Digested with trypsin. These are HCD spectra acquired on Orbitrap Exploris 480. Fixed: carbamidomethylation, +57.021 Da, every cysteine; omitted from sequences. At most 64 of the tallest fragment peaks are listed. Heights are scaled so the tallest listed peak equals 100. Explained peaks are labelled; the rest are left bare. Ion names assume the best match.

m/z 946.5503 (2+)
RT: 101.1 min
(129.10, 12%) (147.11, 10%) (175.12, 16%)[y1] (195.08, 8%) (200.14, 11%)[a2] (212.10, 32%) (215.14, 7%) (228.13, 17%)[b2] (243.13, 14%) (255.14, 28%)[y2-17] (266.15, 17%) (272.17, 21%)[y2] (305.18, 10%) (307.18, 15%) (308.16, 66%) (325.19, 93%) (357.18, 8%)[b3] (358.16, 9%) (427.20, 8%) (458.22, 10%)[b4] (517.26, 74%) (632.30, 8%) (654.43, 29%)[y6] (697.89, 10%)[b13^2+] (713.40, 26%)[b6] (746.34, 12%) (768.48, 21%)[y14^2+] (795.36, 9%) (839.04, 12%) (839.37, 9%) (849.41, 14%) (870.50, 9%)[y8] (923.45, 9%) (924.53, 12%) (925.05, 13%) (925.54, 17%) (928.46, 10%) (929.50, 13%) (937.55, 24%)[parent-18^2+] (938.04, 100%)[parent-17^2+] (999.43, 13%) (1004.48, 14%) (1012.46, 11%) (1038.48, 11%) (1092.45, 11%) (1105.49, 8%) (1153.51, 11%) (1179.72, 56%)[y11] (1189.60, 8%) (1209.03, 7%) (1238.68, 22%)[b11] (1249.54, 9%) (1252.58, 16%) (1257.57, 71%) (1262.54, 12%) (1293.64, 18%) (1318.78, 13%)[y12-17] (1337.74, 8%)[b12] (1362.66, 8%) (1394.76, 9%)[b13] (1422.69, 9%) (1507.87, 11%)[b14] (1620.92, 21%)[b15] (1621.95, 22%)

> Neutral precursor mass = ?
1891.086 Da [(m/z − 1.00728) × 2].

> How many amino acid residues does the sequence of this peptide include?
Peptide length = 17 residues.

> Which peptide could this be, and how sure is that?
NLETVRPIVSEVGLLPR
Est. probability: 0.99
Looks chimeric with: NPIPPTMWSYNDAVVDDKYDPDASK (3+), giving y1 at 147.11 | b2 at 212.10 | y3 at 305.18 | b3 at 325.19 | y5 at 517.26 | y7 at 795.36 | y8 at 923.45 | y9 at 1038.48 | y10 at 1153.51